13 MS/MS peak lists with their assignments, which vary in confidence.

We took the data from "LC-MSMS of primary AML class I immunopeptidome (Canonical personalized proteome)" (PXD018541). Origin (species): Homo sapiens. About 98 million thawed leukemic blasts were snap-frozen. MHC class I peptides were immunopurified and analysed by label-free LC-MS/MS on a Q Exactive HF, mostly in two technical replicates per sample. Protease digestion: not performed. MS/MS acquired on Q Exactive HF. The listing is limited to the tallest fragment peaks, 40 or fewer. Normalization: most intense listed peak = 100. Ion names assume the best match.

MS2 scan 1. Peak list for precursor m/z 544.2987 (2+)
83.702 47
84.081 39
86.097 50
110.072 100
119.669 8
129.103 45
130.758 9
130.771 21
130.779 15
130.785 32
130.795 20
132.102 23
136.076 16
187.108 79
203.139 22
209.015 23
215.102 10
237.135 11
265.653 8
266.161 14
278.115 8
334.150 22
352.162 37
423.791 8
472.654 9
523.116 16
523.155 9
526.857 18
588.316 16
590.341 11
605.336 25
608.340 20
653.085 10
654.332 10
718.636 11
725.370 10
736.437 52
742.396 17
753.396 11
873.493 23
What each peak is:
110.07  H immonium
187.11  a(2)
736.44  y(6)
86.10  L/I immonium
84.08  K-NH3 immonium
352.16  b(3)
873.49  y(7)
132.10  y(1)
334.15  b(3)-H2O
203.14  y(2)
136.08  Y immonium
266.16  int. HK
237.14  int. VH
590.34  b(5)-H2O
215.10  b(2)
278.12  int. YN
Best candidate: DVHKKYNAL
Reliability: 0.99
Elemental formula: C49H78N14O14; Precursor error: +0.6 ppm; Explained intensity: 55%; Cleavages seen: 4 of 8; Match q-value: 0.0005

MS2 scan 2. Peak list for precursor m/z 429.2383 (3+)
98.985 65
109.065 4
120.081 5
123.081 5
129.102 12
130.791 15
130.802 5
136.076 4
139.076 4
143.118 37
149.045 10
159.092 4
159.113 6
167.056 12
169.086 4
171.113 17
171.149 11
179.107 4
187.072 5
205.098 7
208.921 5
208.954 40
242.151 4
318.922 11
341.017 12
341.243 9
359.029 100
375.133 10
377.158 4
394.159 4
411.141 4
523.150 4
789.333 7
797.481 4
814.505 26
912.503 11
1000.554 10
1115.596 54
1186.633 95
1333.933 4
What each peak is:
1186.63  y(10)
1115.60  y(9)
143.12  a(2)
814.51  y(6)
171.11  b(2)
912.50  y(7)-NH3
205.10  y(1)
159.09  W immonium
797.48  y(6)-NH3
Best candidate: VAGEDARIRLW
Reliability: 0.90
Elemental formula: C57H92N18O16; Precursor error: -0.6 ppm; Explained intensity: 39%; Cleavages seen: 4 of 10; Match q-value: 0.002

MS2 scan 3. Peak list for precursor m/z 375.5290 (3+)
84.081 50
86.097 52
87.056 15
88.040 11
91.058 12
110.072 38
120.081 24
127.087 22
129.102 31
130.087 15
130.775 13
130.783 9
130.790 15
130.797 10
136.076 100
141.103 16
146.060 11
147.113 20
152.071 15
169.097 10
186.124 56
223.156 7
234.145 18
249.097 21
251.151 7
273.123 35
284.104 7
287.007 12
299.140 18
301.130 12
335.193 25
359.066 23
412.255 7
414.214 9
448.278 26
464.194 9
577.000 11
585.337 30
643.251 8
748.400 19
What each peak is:
136.08  Y immonium
186.12  a(2)
86.10  L/I immonium
84.08  K-NH3 immonium
110.07  H immonium
129.10  y(1)-H2O
585.34  y(5)
448.28  y(4)
335.19  y(3)
147.11  y(1)
748.40  y(6)
234.15  y(2)
130.09  y(1)-NH3
87.06  a(1)
301.13  int. YH
414.21  int. YHI
464.19  int. YYH
251.15  int. HI
223.16  int. HI-CO
Best candidate: NVYYHITSK
Reliability: 0.99
Elemental formula: C52H77N13O15; Precursor error: -0.9 ppm; Explained intensity: 64%; Cleavages seen: 6 of 8; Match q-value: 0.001

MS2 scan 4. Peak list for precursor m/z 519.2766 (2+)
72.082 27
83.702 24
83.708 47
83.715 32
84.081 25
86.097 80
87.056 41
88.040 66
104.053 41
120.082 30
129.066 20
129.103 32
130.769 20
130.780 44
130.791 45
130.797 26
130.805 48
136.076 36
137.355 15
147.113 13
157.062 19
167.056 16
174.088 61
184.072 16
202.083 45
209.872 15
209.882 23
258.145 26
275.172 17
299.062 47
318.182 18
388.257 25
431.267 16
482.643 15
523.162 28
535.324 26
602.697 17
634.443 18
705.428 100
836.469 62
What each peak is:
705.43  y(6)
86.10  L/I immonium
836.47  y(7)
174.09  a(2)
202.08  b(2)
87.06  a(1)
104.05  M immonium
129.10  y(1)-H2O
120.08  F immonium
258.15  y(2)-NH3
535.32  y(4)
84.08  K-NH3 immonium
388.26  y(3)
318.18  int. GLF
275.17  y(2)
431.27  int. GLFL
184.07  b(2)-H2O
147.11  y(1)
Best candidate: NSMGLFLQK
Reliability: 0.99
Elemental formula: C46H76N12O13S; Precursor error: +1.1 ppm; Explained intensity: 51%; Cleavages seen: 6 of 8; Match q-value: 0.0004

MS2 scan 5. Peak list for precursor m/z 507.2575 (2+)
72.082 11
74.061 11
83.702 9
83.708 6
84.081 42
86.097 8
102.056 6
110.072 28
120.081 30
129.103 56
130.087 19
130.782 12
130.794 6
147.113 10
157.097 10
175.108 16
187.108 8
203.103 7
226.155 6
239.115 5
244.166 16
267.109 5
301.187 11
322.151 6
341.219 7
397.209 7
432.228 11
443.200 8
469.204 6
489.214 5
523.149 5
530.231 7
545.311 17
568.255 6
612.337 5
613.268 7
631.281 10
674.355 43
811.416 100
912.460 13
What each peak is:
811.42  y(7)
129.10  y(1)-H2O
674.36  y(6)
84.08  K-NH3 immonium
110.07  H immonium
130.09  y(1)-NH3
545.31  y(5)
244.17  y(2)
175.11  a(2)
912.46  y(8)
74.06  a(1)
432.23  y(4)
301.19  y(3)
147.11  y(1)
86.10  L/I immonium
203.10  b(2)
397.21  y(7)-H2O++
469.20  b(4)
226.16  y(2)-H2O
102.06  E immonium
322.15  b(3)-H2O
267.11  int. HE
239.12  int. TH
Best candidate: TTHEIMGPK
Reliability: 0.99
Elemental formula: C43H72N12O14S; Precursor error: -0.7 ppm; Explained intensity: 75%; Cleavages seen: 8 of 8; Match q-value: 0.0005

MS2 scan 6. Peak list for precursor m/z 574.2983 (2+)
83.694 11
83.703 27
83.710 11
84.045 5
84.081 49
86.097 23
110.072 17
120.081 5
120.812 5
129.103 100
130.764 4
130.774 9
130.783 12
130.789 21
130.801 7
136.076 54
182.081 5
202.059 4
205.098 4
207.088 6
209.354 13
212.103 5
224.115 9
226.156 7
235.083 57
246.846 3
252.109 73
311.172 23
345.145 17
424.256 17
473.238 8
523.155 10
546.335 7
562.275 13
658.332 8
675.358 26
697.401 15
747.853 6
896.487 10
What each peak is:
252.11  b(2)
235.08  b(2)-NH3
136.08  Y immonium
84.08  K-NH3 immonium
675.36  b(6)
311.17  int. PNV
86.10  L/I immonium
345.15  y(2)
110.07  H immonium
424.26  int. PNVI
562.28  b(5)
896.49  y(7)
224.12  a(2)
473.24  y(3)
658.33  b(6)-NH3
182.08  y(1)
212.10  int. PN
Best candidate: NHPNVIKYY
Reliability: 0.99
Elemental formula: C54H78N14O14; Precursor error: -0.1 ppm; Explained intensity: 58%; Cleavages seen: 5 of 8; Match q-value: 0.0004

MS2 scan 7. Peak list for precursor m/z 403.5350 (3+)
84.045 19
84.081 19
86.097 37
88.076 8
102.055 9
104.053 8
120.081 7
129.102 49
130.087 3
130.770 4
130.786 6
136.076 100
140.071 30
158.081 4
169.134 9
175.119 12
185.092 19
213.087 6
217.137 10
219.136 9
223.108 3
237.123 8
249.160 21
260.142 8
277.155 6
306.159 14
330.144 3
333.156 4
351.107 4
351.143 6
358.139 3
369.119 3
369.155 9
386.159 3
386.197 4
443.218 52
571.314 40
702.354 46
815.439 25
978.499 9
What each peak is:
136.08  Y immonium
443.22  y(3)
702.35  y(5)
571.31  y(4)
86.10  L/I immonium
815.44  y(6)
249.16  int. YL-CO
84.05  E-H2O immonium
84.08  K-NH3 immonium
306.16  y(2)
175.12  y(1)
102.06  a(1)
978.50  y(7)
260.14  int. MK
104.05  M immonium
277.16  int. YL
213.09  b(2)-H2O
Best candidate: ETYLMKHMR
Reliability: 0.99
Elemental formula: C52H85N15O14S2; Precursor error: -0.8 ppm; Explained intensity: 67%; Cleavages seen: 7 of 8; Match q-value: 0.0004

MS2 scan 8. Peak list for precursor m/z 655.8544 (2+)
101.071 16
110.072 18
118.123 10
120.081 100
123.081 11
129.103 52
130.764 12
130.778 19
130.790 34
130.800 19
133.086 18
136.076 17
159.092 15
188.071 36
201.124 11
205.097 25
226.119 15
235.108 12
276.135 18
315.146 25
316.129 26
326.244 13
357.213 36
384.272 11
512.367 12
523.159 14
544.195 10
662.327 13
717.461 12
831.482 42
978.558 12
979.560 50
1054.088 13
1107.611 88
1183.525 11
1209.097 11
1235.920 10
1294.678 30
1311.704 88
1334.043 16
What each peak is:
120.08  F immonium
831.48  b(7)
316.13  y(2)-NH3
315.15  y(2)-H2O
205.10  y(1)
101.07  Q immonium
159.09  W immonium
978.56  b(8)
512.37  b(4)
384.27  b(3)
Best candidate: RVKKGFDFQW
Reliability: 0.99
Elemental formula: C63H91N17O14; Precursor error: +0.8 ppm; Explained intensity: 28%; Cleavages seen: 5 of 9; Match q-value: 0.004

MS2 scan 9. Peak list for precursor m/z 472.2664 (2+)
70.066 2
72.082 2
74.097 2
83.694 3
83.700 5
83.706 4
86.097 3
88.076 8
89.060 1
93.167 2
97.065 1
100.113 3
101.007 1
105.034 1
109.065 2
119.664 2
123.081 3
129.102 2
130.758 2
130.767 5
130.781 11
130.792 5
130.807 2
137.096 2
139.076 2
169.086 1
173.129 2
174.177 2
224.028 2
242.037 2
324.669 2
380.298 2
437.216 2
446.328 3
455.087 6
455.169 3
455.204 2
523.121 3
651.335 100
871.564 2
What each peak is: nothing assigned
Best candidate: unidentified

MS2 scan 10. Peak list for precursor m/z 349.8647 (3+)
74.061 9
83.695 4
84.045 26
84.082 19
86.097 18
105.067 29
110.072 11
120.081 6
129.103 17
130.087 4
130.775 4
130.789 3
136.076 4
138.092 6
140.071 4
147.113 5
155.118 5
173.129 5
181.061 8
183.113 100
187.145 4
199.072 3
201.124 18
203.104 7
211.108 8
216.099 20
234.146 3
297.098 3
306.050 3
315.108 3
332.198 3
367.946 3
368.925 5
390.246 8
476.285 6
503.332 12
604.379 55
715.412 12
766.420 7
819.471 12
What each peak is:
604.38  y(5)
84.05  E-H2O immonium
84.08  K-NH3 immonium
201.12  a(2)
86.10  L/I immonium
129.10  y(1)-H2O
819.47  y(7)
715.41  y(6)-NH3
503.33  y(4)
74.06  y(1)++
211.11  b(2)-H2O
390.25  y(3)
147.11  y(1)
130.09  y(1)-NH3
234.15  y(2)
Best candidate: EVSQTLRSK
Reliability: 0.99
Elemental formula: C43H78N14O16; Precursor error: +0.2 ppm; Explained intensity: 47%; Cleavages seen: 6 of 8; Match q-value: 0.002

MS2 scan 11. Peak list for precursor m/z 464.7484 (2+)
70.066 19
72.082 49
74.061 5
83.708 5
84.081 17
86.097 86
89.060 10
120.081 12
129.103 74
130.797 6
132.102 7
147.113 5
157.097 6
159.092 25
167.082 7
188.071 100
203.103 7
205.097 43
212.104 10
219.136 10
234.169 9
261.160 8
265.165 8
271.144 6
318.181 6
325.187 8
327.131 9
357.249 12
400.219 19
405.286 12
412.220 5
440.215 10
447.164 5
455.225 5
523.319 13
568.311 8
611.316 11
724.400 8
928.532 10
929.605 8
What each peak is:
86.10  L/I immonium
129.10  a(2)
72.08  V immonium
205.10  y(1)
159.09  W immonium
400.22  b(4)
70.07  P immonium
84.08  K-NH3 immonium
611.32  b(6)
212.10  int. PN
440.22  int. DPNL
327.13  int. DPN
325.19  int. PNL
724.40  b(7)
157.10  b(2)
318.18  y(2)
455.23  int. KDPN
Best candidate: GVKDPNLW
Reliability: 0.99
Elemental formula: C43H65N11O12; Precursor error: +0.9 ppm; Explained intensity: 59%; Cleavages seen: 4 of 7; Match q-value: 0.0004

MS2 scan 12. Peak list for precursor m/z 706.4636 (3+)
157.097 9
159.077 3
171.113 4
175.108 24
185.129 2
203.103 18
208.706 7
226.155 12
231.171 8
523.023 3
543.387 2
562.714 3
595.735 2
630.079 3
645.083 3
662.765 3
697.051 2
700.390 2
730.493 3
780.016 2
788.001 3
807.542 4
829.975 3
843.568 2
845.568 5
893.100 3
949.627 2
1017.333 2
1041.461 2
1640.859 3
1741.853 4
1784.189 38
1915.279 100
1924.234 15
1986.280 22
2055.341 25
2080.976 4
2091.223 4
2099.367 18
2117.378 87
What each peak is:
1915.28  y(16)
2117.38  precursor
175.11  a(2)
1986.28  b(17)
203.10  b(2)
231.17  y(2)
845.57  y(14)++
788.00  b(13)++
949.63  y(16)-NH3++
543.39  y(5)
Best candidate: TTPKKNKHKRKKVKLAVL
Reliability: 0.90
Elemental formula: C96H177N31O22; Precursor error: +0.2 ppm; Explained intensity: 59%; Cleavages seen: 5 of 17; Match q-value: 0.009

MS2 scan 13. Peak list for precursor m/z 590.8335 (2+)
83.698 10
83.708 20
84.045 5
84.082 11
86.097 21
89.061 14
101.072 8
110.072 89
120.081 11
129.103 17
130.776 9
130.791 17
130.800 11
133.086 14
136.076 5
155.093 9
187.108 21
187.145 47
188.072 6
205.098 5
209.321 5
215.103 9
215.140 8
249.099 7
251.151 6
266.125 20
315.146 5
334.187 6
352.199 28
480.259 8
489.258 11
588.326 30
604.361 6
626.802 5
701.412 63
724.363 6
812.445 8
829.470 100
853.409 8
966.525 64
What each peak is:
829.47  y(6)
110.07  H immonium
966.53  y(7)
701.41  y(5)
187.15  a(2)
588.33  y(4)
352.20  b(3)
86.10  L/I immonium
266.13  int. HQ
489.26  y(3)
215.14  b(2)
480.26  b(4)
101.07  Q immonium
812.45  y(6)-NH3
334.19  b(3)-H2O
251.15  int. IH
205.10  y(1)
315.15  y(2)-H2O
84.05  Q-NH3 immonium
Best candidate: TIHQIVRQW
Reliability: 0.99
Elemental formula: C54H85N17O13; Precursor error: +1.0 ppm; Explained intensity: 71%; Cleavages seen: 6 of 8; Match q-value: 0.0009